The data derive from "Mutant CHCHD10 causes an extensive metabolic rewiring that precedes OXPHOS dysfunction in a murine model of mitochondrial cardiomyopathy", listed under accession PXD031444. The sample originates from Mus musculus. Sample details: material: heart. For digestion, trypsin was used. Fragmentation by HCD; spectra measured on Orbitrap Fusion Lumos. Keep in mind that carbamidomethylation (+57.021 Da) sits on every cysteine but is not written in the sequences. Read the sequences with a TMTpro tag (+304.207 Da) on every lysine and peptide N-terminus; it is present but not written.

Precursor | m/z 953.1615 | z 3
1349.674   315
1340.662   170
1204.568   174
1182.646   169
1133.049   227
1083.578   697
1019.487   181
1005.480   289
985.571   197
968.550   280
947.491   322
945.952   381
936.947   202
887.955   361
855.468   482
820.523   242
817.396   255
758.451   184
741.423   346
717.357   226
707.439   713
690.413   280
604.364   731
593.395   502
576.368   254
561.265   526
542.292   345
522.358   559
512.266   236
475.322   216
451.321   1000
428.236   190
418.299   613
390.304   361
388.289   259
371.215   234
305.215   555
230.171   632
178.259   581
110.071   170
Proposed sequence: LGEHNIDVLEGNEQFINAAK + a calcium ion in place of two protons (+37.947 Da) (site open) (0.90)
Source protein: Trypsin (P00761) | Neutral mass: 2856.463 Da
Fragment ions:
110.071: immonium H
305.215: cleaved tag
371.215: b4(2+)
390.304: a1
418.299: b1
428.236: b5(2+)
451.321: y1
475.322: b2
522.358: y2
542.292: b7(2+)
576.368: a3
593.395: y3
604.364: b3
690.413: y4-NH3
707.439: y4
741.423: b4
817.396: b12(2+)
820.523: y5
855.468: b5
887.955: y13(2+)
936.947: b14-H2O(2+)
945.952: b14(2+)
947.491: parent-NH3(3+)
968.550: b6
1019.487: b15(2+)
1083.578: b7
1133.049: b17(2+)
1182.646: b8